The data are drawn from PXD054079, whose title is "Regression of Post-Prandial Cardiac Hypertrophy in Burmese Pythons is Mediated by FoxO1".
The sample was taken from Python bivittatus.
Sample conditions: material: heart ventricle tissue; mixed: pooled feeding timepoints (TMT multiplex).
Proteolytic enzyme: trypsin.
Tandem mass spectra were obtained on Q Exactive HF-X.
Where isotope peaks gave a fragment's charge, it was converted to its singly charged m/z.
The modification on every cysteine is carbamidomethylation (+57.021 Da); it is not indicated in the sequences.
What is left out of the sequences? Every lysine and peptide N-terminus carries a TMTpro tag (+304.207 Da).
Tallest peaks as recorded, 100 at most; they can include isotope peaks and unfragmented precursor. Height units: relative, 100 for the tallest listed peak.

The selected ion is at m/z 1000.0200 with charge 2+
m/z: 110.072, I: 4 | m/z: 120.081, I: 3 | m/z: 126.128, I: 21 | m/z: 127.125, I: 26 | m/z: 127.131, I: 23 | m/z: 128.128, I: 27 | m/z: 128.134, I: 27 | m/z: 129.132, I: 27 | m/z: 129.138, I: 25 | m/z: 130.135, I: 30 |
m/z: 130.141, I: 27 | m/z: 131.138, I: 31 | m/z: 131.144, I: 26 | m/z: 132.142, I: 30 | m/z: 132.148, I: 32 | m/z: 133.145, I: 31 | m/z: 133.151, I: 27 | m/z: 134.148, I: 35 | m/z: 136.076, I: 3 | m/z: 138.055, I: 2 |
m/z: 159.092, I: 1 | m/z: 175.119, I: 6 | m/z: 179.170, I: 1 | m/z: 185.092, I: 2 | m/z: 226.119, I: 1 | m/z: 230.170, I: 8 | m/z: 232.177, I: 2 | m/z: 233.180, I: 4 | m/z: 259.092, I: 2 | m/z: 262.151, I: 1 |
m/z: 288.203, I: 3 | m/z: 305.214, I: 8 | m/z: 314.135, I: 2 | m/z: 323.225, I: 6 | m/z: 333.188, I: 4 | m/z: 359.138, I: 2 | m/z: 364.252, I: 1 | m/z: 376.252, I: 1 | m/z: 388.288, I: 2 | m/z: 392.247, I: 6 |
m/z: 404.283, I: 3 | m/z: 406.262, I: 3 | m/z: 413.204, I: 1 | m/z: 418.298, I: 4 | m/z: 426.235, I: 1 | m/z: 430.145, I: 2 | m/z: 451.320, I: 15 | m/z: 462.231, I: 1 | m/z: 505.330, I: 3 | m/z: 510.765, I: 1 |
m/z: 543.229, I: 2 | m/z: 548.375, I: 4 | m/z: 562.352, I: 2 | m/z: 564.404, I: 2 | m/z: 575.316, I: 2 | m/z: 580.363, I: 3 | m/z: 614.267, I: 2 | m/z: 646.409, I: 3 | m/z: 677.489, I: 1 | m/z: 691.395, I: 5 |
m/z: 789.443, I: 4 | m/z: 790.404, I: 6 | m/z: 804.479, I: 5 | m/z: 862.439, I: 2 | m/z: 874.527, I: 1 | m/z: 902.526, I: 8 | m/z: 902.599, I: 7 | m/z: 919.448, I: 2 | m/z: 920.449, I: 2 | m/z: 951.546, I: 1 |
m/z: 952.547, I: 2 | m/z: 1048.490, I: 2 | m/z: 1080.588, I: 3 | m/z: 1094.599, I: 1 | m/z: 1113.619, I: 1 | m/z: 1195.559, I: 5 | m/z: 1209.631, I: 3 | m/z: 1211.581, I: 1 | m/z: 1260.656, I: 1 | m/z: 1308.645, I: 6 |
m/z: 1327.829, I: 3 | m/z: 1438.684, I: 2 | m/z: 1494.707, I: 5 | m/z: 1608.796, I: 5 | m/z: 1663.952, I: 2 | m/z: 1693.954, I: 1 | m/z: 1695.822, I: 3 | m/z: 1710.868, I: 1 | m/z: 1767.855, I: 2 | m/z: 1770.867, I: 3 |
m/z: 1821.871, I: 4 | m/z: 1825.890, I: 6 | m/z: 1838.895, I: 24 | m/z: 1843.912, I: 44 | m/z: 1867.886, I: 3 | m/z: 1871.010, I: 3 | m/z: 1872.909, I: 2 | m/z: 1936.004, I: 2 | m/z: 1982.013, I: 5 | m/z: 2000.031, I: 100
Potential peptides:
* SLGELFEESQLEASR (very high, 99%)
PTMs: only the fixed ones; Chemical formula: C80[13C]7H140N20[15N]2O31; Monoisotopic mass: 1998.0230 Da; Precursor mass error: +1.2 ppm; Intensity explained: 61%; Source protein: TNFAIP3-interacting protein 1 (TNIP1, A0A9F3QS02); Neutral mass: 1998.025 Da
Identified fragments: 175.12 y1, 262.15 y2, 333.19 y3, 462.23 y4, 575.32 y5, 790.40 y7, 919.45 y8, 1048.49 y9, 1195.56 y10, 1308.65 y11, 1494.71 y13, 392.25 b1, 505.33 b2, 562.35 b3, 691.40 b4, 804.48 b5, 951.55 b6, 1080.59 b7, 1209.63 b8, 364.25 a1, 120.08 imm(F), 305.21 whole tag, 126.13 reporter, 127.13 reporter, 127.13 reporter, 128.13 reporter, 128.13 reporter, 129.13 reporter, 129.14 reporter, 130.14 reporter, 130.14 reporter, 131.14 reporter, 131.14 reporter, 132.14 reporter, 132.15 reporter, 133.15 reporter, 133.15 reporter, 134.15 reporter, 920.45 y8 iso1